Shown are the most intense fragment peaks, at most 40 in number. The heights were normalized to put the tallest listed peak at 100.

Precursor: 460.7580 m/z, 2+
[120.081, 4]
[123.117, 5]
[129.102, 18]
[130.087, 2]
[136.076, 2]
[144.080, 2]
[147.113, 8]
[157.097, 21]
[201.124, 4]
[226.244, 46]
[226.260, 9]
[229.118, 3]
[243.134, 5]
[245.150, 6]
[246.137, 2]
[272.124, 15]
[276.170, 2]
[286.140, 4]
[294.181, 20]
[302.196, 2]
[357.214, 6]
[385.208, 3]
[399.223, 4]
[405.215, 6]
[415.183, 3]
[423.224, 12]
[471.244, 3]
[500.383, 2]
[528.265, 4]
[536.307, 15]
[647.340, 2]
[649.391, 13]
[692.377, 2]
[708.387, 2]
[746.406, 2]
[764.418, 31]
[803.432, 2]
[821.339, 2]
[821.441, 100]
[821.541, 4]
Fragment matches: 120.081 F immonium | 129.102 a2 | 130.087 y1-NH3 | 147.113 y1 | 157.097 b2 | 201.124 DI-CO internal | 229.118 DI internal | 243.134 LE internal | 272.124 b3 | 276.170 y2-H2O | 286.140 GDI internal | 294.181 y2 | 357.214 a4 | 385.208 b4 | 399.223 GDIL internal | 405.215 y3-H2O | 423.224 y3 | 471.244 DILE internal | 536.307 y4 | 649.391 y5 | 746.406 y6-H2O | 764.418 y6 | 803.432 y7-H2O | 821.441 y7
Top hit: VGDILEFK - confident
PTMs: none
Molecular formula: C43H69N9O13
Monoisotopic mass: 919.5015 Da
Precursor mass error: -0.0 ppm
Matched intensity: 76%
Cleavages seen: 7 of 7
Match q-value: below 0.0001
Order not fixed by the main ion series: none

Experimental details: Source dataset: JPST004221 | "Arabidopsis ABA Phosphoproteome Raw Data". This one is from Arabidopsis thaliana. Sample details: strain: Col-0; genotype: wild type; material: root; treatment: abscisic acid (ABA); dose: 50 µM; time: 0 min; extract: phosphopeptide enrichment (HAMMOC). The sample was digested using trypsin. For these measurements the instrument was Q Exactive and fragmentation was done by HCD.